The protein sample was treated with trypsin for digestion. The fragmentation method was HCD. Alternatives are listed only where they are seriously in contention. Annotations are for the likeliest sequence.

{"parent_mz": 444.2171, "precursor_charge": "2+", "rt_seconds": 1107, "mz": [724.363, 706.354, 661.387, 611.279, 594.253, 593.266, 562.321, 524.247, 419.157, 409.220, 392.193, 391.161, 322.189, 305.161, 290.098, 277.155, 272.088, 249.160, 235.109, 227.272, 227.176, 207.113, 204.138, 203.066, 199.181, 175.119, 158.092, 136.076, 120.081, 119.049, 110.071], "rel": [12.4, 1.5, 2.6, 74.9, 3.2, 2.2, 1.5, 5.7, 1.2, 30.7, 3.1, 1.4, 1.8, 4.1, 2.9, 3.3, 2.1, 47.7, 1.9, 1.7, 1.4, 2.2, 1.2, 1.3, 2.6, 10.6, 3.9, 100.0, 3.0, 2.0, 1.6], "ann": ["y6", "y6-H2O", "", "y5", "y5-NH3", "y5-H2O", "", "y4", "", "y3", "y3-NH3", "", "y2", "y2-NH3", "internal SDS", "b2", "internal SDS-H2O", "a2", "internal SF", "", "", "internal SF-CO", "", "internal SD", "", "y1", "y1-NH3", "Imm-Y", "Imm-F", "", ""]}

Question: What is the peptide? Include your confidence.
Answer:
#1 YISDSFR (99%)

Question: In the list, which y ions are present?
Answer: y1, y2, y3, y4, y5 and y6.